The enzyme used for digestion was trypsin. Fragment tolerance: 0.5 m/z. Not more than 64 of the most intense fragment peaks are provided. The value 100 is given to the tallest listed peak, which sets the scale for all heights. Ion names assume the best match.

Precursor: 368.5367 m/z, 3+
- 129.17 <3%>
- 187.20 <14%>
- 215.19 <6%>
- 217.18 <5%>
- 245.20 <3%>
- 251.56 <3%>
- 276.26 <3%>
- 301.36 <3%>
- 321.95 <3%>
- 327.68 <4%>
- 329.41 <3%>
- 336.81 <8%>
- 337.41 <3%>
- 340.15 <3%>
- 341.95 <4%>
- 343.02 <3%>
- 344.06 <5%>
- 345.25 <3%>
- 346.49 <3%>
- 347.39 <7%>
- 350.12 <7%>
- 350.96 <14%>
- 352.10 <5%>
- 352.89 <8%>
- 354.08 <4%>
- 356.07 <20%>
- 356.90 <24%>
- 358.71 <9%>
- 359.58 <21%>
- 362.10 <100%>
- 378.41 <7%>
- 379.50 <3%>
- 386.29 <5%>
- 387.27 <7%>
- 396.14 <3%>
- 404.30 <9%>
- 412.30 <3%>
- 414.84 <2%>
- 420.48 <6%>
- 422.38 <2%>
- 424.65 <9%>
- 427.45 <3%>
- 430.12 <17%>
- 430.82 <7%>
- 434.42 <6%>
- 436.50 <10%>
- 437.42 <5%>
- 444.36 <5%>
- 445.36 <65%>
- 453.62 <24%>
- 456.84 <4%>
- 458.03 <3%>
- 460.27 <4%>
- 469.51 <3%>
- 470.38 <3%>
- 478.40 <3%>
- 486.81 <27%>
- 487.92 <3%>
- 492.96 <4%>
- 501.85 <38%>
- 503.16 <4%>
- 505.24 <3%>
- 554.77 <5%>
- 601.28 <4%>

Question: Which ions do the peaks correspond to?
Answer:
276.26  y2
404.30  y3
445.36  y7 2+
501.85  y8 2+
215.19  b2
601.28  b5
350.96  b6 2+
187.20  a2

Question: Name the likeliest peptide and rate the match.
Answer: TLKEEVQEK
Probability: 95%